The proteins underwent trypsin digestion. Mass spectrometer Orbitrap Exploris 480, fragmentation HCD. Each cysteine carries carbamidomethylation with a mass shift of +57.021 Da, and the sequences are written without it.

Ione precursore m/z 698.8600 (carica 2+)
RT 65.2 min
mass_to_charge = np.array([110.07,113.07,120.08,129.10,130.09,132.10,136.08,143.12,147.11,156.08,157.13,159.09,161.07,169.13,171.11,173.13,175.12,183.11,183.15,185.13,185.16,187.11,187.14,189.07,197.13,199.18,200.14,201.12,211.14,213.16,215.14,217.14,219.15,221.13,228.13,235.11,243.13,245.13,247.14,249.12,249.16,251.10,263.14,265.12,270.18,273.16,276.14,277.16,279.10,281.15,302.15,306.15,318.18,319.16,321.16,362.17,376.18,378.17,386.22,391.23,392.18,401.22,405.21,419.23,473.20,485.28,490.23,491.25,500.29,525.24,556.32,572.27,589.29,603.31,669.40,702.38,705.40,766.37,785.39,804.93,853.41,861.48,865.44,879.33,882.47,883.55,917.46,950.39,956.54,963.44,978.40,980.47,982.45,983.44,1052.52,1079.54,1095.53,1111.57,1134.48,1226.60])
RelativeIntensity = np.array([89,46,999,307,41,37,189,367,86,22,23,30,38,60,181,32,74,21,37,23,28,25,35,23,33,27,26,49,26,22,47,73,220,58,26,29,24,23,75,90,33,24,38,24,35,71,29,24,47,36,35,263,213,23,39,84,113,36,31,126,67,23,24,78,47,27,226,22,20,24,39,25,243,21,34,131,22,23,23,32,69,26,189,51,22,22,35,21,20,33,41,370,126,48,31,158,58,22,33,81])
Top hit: GIFVDYIVNGGDK - confident
Mods: none
Bond coverage: 10 of 12
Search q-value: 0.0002
Neutral mass: 1395.705 Da
Assigned peaks:
ion	m/z
imm. F	120.08
y1-18	129.10
y1-17	130.09
imm. Y	136.08
a2	143.12
y1	147.11
b2	171.11
internal IV-28	185.16
internal IV	213.16
internal FV-28	219.15
internal FV	247.14
internal YI-28	249.16
internal DY-28	251.10
internal YI	277.16
internal DY	279.10
b3	318.18
y3	319.16
internal FVD	362.17
y4	376.18
internal VDY	378.17
internal DYI	392.18
y5-17	473.20
y5	490.23
internal VDYI	491.25
internal FVDY	525.24
y6-17	572.27
y6	589.29
y7	702.38
y8	865.44
y9-17	963.44
y9	980.47
y10	1079.54
y11	1226.60